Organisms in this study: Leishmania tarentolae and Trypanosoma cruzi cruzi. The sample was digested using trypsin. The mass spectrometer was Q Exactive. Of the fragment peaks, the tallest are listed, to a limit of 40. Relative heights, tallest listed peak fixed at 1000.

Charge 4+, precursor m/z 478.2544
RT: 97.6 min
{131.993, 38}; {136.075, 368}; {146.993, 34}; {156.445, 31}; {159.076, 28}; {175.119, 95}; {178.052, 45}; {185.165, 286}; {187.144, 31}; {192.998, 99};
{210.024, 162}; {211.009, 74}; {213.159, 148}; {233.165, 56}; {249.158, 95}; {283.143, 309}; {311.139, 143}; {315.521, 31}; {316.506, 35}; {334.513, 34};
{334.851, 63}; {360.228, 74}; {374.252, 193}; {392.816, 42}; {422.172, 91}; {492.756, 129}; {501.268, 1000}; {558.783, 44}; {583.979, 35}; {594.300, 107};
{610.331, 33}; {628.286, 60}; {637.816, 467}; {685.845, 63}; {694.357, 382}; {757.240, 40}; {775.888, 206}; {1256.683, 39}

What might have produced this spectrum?
1. VLFYLSADPQRMDKAR (high, 99%)

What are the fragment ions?
y_8++ 501.268, y_11++ 637.816, y_12++ 694.357, imm. Y 136.075, int FY-CO 283.143, a_2 185.165, y_13++ 775.888, y_3 374.252, b_2 213.159, int FY 311.139, y_8-NH3++ 492.756, y_10++ 594.300, y_1 175.119, b_3 360.228, y_12-NH3++ 685.845, int PQRMD 628.286, y_9++ 558.783, y_8+++ 334.513, int SA 159.076

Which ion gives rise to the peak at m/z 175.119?
The peak at m/z 175.119 comes from y_1, that is, the last residue (R), charge 1+.

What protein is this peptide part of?
Uncharacterized protein (C4B63_43g168, A0A2V2V4H2, Trypanosoma cruzi), residues 308 to 323; the same sequence is also encoded elsewhere (other genes: 2).

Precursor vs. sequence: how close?
Since the calculated m/z is 478.2543, the error works out to +0.3 ppm.